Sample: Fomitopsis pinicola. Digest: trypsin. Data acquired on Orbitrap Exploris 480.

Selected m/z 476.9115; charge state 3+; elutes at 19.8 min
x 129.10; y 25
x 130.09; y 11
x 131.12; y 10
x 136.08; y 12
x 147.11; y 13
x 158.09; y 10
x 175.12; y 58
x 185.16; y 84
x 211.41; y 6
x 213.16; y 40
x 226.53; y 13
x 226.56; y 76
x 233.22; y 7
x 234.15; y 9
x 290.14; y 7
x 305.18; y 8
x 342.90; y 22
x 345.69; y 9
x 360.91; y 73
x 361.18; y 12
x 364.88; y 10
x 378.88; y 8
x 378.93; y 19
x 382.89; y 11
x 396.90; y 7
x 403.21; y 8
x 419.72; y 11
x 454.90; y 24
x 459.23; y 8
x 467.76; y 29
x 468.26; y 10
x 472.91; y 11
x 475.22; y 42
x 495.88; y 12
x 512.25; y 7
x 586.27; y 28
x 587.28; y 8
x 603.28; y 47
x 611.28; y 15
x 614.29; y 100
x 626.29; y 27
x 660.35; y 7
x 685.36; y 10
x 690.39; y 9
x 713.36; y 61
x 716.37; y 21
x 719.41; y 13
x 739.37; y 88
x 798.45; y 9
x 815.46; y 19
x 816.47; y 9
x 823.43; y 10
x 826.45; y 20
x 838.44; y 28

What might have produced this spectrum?
QRAEEVLQNADR - 99%

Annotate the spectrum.
175.12 y1 +R | 290.14 y2 +D | 361.18 y3 +A | 475.22 y4 +N | 603.28 y5 +Q | 716.37 y6 +L | 614.29 b5 | 713.36 b6 +V | 826.45 b7 +L | 158.09 y1-NH3 | 685.36 a6 | 798.45 a7

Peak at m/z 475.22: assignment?
m/z 475.22, ion y4, the last 4 residues (NADR), charge 1+.

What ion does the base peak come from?
m/z 614.29 corresponds to b5, i.e. the first 5 residues (QRAEE), charge 1+.

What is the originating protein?
Fimbrin (FOMPIDRAFT_1026319, S8DKM7, Fomitopsis schrenkii), residues 321 to 332.